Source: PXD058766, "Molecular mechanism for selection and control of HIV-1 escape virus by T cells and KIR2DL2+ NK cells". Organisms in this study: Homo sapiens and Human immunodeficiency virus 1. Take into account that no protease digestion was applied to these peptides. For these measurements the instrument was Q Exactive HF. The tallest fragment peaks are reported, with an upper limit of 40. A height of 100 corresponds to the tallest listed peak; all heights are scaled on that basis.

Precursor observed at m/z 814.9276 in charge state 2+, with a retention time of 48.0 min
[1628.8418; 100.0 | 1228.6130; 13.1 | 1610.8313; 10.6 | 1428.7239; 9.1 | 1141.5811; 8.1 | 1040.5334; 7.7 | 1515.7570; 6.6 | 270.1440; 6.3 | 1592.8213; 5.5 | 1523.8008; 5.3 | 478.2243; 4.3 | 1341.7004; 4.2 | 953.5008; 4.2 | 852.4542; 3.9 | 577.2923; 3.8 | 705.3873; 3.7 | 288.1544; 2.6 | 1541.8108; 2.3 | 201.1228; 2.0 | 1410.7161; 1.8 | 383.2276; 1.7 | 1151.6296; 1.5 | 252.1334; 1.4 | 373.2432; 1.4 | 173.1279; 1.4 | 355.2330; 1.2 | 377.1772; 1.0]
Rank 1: LSSLSTSTFKVTRDS
Certainty: 0.99
Molecular formula: C69H117N19O26 | Organism: Homo sapiens | Observed mass: 1627.841 Da | Order not fixed by the main ion series: R13-D14
Fragment ions: a2 (173.1279), b2 (201.1228), b3-H2O (270.1440), b3 (288.1544), y3 (377.1772), b4-H2O (383.2276), y4 (478.2243), y5 (577.2923), y6 (705.3873), y7 (852.4542), y8 (953.5008), y9 (1040.5334), y10 (1141.5811), b11 (1151.6296), y11 (1228.6130), y12 (1341.7004), y13-H2O (1410.7161), y13 (1428.7239), y14 (1515.7570), b14 (1523.8008), precursor (1628.8418)